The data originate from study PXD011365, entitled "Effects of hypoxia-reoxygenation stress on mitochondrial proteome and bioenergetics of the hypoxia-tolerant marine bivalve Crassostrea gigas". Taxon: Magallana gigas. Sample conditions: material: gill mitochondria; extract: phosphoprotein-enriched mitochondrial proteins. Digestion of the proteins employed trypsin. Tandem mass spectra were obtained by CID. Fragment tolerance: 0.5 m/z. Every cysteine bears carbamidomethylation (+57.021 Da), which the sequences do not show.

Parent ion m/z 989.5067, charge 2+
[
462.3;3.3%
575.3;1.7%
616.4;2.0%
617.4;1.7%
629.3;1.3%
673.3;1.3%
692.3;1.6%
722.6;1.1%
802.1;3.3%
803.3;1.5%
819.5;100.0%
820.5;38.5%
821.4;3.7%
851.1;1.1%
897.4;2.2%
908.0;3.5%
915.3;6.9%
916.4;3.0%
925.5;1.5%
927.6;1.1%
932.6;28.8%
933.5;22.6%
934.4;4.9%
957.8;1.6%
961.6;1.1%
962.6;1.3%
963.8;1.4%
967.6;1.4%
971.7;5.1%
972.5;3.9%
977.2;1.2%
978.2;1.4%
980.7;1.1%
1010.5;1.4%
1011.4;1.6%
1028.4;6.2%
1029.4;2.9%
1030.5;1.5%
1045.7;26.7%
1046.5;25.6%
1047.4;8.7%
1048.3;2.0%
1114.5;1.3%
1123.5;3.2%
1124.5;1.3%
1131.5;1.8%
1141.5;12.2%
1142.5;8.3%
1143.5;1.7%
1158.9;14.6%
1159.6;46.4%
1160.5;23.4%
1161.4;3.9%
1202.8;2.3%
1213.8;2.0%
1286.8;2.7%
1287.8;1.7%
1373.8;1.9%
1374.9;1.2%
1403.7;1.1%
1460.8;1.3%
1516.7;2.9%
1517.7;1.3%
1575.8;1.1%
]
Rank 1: SGEEDSSQILIPFISEVK - near certain, 99%
Mods: none
Calculated monoisotopic mass: 1976.9943 Da
Intensity explained: 72%
Bond coverage: 6 of 17
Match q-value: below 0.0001
Neutral mass: 1976.999 Da
Order not shown by the fragments: S1-S7, P12-I14, S15-K18
Marked peaks: 462.3 y4; 819.5 y7; 820.5 y7 M+1; 932.6 y8; 933.5 b9; 934.4 b9 M+1; 1045.7 y9; 1141.5 b11-H2O; 1142.5 b11-H2O M+1; 1158.9 y10; 1159.6 b11; 1160.5 b11 M+1; 1286.8 y11; 1287.8 y11 M+1; 1516.7 b14; 1517.7 b14 M+1